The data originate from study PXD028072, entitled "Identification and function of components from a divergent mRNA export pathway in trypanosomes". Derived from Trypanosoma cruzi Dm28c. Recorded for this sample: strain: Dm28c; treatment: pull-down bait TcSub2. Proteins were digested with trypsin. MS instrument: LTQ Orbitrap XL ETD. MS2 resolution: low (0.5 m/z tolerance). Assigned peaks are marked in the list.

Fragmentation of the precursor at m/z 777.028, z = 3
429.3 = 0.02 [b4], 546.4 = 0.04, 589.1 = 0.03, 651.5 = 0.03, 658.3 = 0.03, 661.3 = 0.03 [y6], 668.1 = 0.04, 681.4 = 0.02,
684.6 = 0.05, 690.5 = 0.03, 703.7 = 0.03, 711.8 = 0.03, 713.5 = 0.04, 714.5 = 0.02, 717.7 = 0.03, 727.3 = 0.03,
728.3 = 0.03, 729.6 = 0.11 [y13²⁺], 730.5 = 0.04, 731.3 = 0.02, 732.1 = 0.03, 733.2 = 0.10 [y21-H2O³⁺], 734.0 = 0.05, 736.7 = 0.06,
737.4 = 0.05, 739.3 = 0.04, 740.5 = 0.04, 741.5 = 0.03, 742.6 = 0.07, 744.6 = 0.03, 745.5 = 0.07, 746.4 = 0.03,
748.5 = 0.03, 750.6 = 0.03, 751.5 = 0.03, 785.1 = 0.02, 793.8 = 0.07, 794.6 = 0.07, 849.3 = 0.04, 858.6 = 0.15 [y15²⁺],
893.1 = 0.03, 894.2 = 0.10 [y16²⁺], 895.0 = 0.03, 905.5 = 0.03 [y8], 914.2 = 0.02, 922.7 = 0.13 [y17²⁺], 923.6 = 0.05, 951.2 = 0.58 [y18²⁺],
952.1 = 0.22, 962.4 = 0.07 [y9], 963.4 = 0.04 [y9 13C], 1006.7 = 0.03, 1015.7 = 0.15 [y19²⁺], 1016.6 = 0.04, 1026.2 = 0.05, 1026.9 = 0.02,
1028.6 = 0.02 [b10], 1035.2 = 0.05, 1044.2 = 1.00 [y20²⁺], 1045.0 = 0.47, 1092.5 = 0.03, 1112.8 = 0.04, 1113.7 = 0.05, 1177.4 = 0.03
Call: NQGEGGAEERPLEGPFDEQAAK
Match probability: 99%
Runners-up: none in contention
Modifications: none
Formula: C97H149N29O38
Bond coverage: 11 of 21
Species: Trypanosoma cruzi